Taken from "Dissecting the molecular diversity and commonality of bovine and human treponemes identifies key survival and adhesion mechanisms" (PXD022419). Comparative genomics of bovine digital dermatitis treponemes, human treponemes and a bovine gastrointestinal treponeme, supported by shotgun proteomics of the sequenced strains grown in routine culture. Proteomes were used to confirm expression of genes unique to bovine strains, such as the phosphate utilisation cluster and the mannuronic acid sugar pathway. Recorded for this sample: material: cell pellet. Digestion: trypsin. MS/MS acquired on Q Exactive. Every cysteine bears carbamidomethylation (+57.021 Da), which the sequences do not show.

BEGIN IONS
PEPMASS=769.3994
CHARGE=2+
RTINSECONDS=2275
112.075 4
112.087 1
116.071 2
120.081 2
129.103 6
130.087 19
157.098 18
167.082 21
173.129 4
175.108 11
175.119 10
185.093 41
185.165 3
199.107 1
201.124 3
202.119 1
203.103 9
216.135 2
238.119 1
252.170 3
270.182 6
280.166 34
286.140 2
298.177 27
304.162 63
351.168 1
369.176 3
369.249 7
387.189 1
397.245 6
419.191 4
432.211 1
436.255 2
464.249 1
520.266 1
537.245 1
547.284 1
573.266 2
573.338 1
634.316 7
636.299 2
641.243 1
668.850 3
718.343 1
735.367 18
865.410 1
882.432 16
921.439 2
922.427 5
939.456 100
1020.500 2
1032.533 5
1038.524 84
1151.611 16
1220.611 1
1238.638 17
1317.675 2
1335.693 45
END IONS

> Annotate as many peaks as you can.
* 175.119 = y1 +R
* 304.162 = y2 +E
* 419.191 = y3 +D
* 547.284 = y4 +K
* 634.316 = y5 +S
* 735.367 = y6 +T
* 882.432 = y7 +F
* 939.456 = y8 +G
* 1038.524 = y9 +V
* 1151.611 = y10 +I
* 1238.638 = y11 +S
* 1335.693 = y12 +P
* 203.103 = b2 +TT
* 387.189 = b4 +PS
* 718.343 = y6-NH3
* 865.410 = y7-NH3
* 921.439 = y8-H2O
* 922.427 = y8-NH3
* 1317.675 = y12-H2O
* 185.093 = b2-H2O
* 369.176 = b4-H2O
* 175.108 = a2
* 129.103 = int VG-CO
* 157.098 = int VG
* 173.129 = int SI-CO
* 199.107 = int TP
* 201.124 = int SI
* 216.135 = int SK
* 270.182 = int IVG
* 280.166 = int PSI-H2O
* 286.140 = int TPS
* 298.177 = int PSI
* 397.245 = int PSIV
* 432.211 = int TSKD
* 464.249 = int FTSK
* 112.087 = Imm-R-NH3
* 120.081 = Imm-F

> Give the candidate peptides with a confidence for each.
1. TTPSIVGFTSKDER [0.99]

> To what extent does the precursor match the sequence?
By calculation the m/z is 769.3965, which means an error of +3.8 ppm.